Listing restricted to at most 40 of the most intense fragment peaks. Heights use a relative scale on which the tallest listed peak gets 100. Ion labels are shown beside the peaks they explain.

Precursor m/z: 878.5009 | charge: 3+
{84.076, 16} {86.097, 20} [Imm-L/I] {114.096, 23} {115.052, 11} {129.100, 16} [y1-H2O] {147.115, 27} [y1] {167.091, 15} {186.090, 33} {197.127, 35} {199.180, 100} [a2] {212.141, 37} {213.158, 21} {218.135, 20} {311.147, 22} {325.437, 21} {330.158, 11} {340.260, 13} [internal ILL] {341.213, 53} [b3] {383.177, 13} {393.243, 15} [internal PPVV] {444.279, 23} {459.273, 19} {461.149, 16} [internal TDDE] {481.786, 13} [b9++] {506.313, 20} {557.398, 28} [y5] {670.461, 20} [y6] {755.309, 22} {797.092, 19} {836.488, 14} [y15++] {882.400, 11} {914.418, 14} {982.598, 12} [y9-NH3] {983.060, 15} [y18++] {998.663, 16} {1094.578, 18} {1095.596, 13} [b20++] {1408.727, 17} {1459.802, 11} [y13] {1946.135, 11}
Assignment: LINAEKPPVVLTDDETN(+0.98)ILLILAK, 25%
Neutral mass: 2632.481 Da

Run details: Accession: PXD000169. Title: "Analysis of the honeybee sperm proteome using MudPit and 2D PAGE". The sample is from Apis mellifera. Conditions of this sample: material: sperm; time: adult male, 2-3 weeks after emergence; method: MudPIT, strong cation exchange then C18, Agilent QTOF. enzyme=trypsin.